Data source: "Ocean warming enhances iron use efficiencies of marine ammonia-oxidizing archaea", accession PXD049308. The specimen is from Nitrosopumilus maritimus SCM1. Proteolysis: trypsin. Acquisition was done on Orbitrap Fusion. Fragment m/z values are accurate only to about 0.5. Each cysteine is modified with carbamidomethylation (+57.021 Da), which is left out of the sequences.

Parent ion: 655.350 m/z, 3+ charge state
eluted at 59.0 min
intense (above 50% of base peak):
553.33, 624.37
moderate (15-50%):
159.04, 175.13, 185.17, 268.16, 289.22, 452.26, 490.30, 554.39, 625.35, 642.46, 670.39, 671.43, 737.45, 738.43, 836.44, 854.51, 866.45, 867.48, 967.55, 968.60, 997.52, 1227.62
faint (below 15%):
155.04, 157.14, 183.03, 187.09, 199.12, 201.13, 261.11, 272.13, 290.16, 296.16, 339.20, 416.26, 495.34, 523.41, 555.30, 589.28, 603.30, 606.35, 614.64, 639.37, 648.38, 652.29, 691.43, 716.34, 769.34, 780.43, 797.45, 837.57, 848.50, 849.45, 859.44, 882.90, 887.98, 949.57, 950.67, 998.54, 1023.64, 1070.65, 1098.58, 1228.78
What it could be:
1. GPLALAFPSLMELATYNR (very strong, 99%)
Elemental formula: C90H142N22O25S
Calculated mass: 1963.0237 Da
Backbone bonds with an ion: 13 of 17
Protein match: Homoserine dehydrogenase (Nmar_0696, A9A4A3)
Organism: Nitrosopumilus maritimus
Peak assignments: 155.04 (b2), 157.14 (y1-H2O), 175.13 (y1), 268.16 (b3), 272.13 (y2-NH3), 289.22 (y2), 339.20 (b4), 452.26 (y3 or b5), 495.34 (a6), 523.41 (b6), 553.33 (y4), 554.39 (y4 iso1), 606.35 (y5-H2O), 614.64 (b12 2+), 624.37 (y5), 625.35 (y5 iso1), 642.46 (a7), 670.39 (b7), 671.43 (b7 iso1), 737.45 (y6), 738.43 (y6 iso1), 848.50 (y7-H2O), 854.51 (b9), 866.45 (y7), 867.48 (y7 iso1), 949.57 (b10-H2O), 967.55 (b10), 968.60 (b10 iso1), 997.52 (y8), 998.54 (y8 iso1), 1098.58 (b11), 1227.62 (b12), 1228.78 (b12 iso1)